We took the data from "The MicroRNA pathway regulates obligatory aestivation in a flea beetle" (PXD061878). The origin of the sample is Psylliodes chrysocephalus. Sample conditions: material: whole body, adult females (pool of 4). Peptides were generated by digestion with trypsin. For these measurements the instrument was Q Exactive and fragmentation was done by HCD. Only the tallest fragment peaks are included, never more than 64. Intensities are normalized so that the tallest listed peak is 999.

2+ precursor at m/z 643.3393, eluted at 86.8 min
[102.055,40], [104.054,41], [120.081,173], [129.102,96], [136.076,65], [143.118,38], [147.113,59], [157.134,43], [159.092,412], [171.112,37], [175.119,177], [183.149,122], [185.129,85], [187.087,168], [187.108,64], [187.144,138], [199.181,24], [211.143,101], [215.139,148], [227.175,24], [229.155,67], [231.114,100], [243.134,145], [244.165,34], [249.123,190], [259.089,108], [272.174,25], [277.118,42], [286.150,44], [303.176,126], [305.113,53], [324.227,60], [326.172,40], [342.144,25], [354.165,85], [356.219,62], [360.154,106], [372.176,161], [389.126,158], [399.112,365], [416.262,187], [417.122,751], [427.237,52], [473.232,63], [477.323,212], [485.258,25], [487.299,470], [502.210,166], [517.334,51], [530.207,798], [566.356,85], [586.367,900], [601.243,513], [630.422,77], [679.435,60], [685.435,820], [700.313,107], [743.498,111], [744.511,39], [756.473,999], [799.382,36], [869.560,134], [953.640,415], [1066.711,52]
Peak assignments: 143.12 = AV-28 internal, 157.13 = LA-28 internal, 159.09 = imm(W), 171.11 = AV internal, 175.12 = y1, 185.13 = LA internal, 286.15 = y2-17, 303.18 = y2, 389.13 = a3, 399.11 = b3-18, 416.26 = y3, 417.12 = b3, 487.30 = y4, 502.21 = a4, 530.21 = b4, 586.37 = y5, 601.24 = b5, 685.44 = y6, 700.31 = b6, 756.47 = y7, 799.38 = b7, 869.56 = y8
Ranked matches: {"C[+39.9949]SWLAVVALQR": "70%"}